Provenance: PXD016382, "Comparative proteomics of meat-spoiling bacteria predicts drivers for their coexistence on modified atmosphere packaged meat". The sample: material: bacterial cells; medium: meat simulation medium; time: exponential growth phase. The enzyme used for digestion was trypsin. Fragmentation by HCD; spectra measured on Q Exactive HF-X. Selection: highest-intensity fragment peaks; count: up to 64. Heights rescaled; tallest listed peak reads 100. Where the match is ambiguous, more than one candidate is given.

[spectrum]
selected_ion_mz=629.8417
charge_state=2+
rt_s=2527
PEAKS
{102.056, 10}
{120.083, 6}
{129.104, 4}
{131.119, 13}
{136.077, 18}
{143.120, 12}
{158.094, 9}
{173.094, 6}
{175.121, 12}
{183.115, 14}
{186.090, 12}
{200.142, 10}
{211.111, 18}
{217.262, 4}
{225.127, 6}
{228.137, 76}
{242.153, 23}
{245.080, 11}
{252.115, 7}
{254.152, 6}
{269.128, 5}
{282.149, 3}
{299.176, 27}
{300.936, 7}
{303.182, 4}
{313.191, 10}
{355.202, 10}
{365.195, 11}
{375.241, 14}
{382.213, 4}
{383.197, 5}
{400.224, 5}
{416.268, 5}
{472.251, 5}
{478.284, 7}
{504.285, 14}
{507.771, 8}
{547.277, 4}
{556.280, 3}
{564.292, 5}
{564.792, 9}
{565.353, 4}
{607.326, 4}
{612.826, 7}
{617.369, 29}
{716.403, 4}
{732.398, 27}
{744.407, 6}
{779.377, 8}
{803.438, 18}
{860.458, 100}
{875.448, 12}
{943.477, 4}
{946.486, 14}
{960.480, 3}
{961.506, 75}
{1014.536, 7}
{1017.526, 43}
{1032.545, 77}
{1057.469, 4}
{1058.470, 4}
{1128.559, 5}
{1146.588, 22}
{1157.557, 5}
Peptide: IQAAMDNVIAGR
Confidence in the match: confident, 99%
Runners-up: -
Modified residues: none
Error: +15.0 ppm
Measured neutral mass: 1257.669 Da
Stretches of unproven order: I1-Q2, D6-V8, A10-G11
What each peak is: 1017.53 [y10] | 242.15 [b2] | 946.49 [y9] | 875.45 [y8] | 175.12 [y1] | 313.19 [b3] | 158.09 [y1-NH3] | 225.13 [b2-NH3] | 744.41 [y7] | 1128.56 [y11-NH3] | 564.29 [y11-H2O++] | 416.27 [y4] | 303.18 [y3]